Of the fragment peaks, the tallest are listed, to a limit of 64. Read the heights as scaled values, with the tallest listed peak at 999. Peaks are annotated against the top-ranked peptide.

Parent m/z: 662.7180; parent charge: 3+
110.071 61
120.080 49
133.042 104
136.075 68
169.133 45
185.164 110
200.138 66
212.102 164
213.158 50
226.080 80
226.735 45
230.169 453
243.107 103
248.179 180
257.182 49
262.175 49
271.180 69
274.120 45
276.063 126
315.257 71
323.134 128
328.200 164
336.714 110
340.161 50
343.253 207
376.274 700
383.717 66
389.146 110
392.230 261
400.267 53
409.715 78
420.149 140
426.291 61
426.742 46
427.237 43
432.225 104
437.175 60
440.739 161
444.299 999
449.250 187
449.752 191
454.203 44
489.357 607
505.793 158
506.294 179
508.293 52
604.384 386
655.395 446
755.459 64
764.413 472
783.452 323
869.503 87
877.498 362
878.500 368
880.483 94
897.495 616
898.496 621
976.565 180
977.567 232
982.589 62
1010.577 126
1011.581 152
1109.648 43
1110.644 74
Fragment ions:
m/z 133.042: imm C(cam)
m/z 185.164: int(IV-CO)
m/z 212.102: int(PN)
m/z 213.158: int(IV)
m/z 230.169: whole tag
m/z 243.107: int(NQ)
m/z 274.120: int(LC[Carbamidomethyl])
m/z 276.063: int(C[Carbamidomethyl]D)
m/z 315.257: a1
m/z 340.161: int(PNQ)
m/z 343.253: b1
m/z 376.274: y1
m/z 389.146: int(LC[Carbamidomethyl]D)
m/z 426.291: b2-H2O
m/z 444.299: b2
m/z 454.203: int(PNQN)
m/z 489.357: y2
m/z 604.384: y3
m/z 655.395: b4
m/z 755.459: a5
m/z 764.413: y4
m/z 783.452: b5
m/z 869.503: a6
m/z 877.498: y5
m/z 878.500: y5 isotope
m/z 897.495: b6
m/z 898.496: b6 isotope
m/z 976.565: y6
m/z 982.589: a7
m/z 1010.577: b7
m/z 1011.581: b7 isotope
m/z 1109.648: b8
Top hit: [TMT6plex]-ITPNQNIVLC[Carbamidomethyl]DIK[TMT6plex]
Certainty: 99%
PTMs: a TMT 6/10/11-plex tag on the N-terminus, carbamidomethylation on C10 and a TMT 6/10/11-plex tag on K13 | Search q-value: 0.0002

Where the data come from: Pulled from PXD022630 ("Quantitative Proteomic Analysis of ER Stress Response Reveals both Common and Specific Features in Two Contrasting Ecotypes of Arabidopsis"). In terms of species, the sample is from Arabidopsis thaliana. Conditions of this sample: material: whole seedlings. Protein cleavage by trypsin. Acquisition details: instrument Q Exactive, fragmentation HCD.